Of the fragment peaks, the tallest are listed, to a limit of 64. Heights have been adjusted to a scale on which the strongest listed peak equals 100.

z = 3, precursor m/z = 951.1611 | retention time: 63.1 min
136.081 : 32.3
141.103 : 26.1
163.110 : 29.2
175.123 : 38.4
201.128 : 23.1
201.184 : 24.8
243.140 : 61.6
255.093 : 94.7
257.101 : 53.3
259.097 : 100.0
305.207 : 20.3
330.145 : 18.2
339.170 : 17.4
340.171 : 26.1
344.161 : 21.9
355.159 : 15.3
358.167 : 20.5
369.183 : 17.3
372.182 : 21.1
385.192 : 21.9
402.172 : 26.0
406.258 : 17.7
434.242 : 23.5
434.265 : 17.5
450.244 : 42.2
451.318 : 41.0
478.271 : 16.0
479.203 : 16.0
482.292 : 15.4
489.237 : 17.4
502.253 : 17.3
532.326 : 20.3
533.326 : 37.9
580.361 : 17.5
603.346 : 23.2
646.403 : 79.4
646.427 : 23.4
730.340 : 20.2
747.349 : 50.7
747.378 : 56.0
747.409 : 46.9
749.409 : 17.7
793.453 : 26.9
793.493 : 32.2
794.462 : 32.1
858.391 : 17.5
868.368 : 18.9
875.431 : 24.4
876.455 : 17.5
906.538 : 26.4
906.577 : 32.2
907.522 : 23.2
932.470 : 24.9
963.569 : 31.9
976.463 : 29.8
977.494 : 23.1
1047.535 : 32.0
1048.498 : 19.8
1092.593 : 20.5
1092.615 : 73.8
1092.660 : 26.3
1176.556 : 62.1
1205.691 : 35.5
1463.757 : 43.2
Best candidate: [+304.2054]-EVLFLGELEEVLEATQPAEFQR
Conf.: confident, 99%
Next best: none
Modified residues: an iTRAQ 8-plex tag on the N-terminus
Matched intensity: 32%
Protein match: Serine/threonine protein phosphatase 2A regulatory subunit (Ahy_A02g005526, A0A445E6X2)
Location: 338-359
Measured neutral mass: 2850.461 Da
Explained peaks:
- 450.24: y3
- 747.38: y6
- 875.43: y7
- 976.46: y8
- 1047.54: y9
- 1176.56: y10
- 533.33: b2
- 646.40: b3
- 906.58: b5
- 963.57: b6
- 1092.62: b7
- 1205.69: b8
- 1463.76: b10
- 730.34: y6-NH3
- 858.39: y7-NH3
- 406.26: a1

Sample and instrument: This one is from Arachis hypogaea. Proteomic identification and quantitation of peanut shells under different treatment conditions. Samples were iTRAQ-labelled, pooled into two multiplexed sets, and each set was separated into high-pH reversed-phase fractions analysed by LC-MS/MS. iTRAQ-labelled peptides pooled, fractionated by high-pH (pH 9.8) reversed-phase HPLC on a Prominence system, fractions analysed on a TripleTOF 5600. Recorded for this sample: run type: fraction series; material: shell; extract: high-pH reversed-phase peptide fraction; itraq channels: mixed treatment conditions. Proteolysis: trypsin. Spectrometer: TripleTOF 5600.